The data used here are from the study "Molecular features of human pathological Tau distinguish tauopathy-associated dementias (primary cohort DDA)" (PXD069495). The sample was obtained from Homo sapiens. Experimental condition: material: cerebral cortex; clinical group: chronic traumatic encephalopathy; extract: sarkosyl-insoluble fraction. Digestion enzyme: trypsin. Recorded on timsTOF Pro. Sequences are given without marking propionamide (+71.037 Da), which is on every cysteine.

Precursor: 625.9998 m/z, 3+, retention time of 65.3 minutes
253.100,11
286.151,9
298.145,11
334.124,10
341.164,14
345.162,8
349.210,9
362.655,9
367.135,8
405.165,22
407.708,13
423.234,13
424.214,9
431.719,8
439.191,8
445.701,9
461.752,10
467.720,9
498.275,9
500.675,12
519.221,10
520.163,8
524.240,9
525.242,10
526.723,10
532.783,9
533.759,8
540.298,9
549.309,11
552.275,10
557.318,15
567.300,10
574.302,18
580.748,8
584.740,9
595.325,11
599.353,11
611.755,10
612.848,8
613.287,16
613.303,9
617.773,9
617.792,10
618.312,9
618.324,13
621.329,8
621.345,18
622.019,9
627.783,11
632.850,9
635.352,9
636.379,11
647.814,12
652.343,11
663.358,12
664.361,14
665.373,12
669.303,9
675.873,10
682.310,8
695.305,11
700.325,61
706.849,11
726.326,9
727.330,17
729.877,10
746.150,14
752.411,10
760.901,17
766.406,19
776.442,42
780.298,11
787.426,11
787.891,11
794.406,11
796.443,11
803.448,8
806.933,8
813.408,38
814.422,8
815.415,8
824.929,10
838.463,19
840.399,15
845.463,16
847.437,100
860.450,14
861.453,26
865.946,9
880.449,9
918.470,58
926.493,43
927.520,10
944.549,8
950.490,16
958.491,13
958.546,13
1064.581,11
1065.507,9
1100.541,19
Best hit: GVAGAHGLLCLLSDHVDK (confident)
Share of listed intensity explained: 25% | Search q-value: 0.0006 | Observed mass: 1874.978 Da | Residues whose order the peaks leave open: G1-V2, G4-A5, H6-L8, H15-K18
Peak identities: 298.145: y5-H2O++; 439.191: internal SDHV; 498.275: y4+; 613.287: y5+; 663.358: b8+; 682.310: y6-H2O+; 700.325: y6+; 760.901: y13++; 776.442: b9+; 787.426: y14-H2O++; 787.891: y14-NH3++; 813.408: y7+; 824.929: y15++; 860.450: y16++; 926.493: y8+; 950.490: b10+; 1100.541: y9+